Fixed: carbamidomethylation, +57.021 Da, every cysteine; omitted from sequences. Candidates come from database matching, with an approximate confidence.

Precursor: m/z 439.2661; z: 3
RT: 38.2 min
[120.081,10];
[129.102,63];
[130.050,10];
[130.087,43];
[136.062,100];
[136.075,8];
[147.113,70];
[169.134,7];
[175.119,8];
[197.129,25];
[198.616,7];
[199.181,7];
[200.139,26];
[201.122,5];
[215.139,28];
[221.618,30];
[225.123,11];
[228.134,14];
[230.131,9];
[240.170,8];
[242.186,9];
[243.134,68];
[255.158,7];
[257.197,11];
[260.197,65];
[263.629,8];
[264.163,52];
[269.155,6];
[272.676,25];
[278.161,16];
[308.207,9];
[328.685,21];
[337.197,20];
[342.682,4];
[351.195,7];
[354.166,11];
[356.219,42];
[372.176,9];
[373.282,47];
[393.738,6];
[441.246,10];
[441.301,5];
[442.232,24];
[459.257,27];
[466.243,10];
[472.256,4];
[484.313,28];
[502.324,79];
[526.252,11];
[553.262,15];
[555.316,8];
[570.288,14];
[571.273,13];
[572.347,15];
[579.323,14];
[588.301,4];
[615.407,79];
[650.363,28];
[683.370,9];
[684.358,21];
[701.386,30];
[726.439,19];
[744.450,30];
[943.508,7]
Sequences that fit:
- KKSDLEIELLK, probability 0.99
Mods: none
Intensity explained: 66%
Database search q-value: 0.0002
Peak identities: 129.10 -> b2++, 130.09 -> y1-NH3, 147.11 -> y1, 215.14 -> int. LE-CO, 221.62 -> b4-NH3++, 225.12 -> int. LE-H2O, 230.13 -> b4++, 240.17 -> b2-NH3, 242.19 -> y2-H2O, 243.13 -> int. LE, 257.20 -> b2, 260.20 -> y2, 278.16 -> b5-NH3++, 308.21 -> y5++, 342.68 -> b6-NH3++, 351.20 -> b6++, 354.17 -> int. EIE-H2O, 356.22 -> int. LEI, 372.18 -> int. EIE, 373.28 -> y3, 441.25 -> b4-H2O, 442.23 -> b4-NH3, 459.26 -> b4, 472.26 -> b8++, 484.31 -> y4-H2O, 502.32 -> y4, 555.32 -> b5-NH3, 572.35 -> b5, 615.41 -> y5, 683.37 -> b6-H2O, 684.36 -> b6-NH3, 701.39 -> b6, 726.44 -> y6-H2O, 744.45 -> y6, 943.51 -> b8

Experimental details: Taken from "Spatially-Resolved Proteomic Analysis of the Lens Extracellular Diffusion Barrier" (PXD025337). This sample is of Bos taurus origin. Experimental condition: material: lens cortex (laser capture microdissected). Protein digestion was performed with trypsin. Note that the data were acquired on Q Exactive Plus with HCD fragmentation.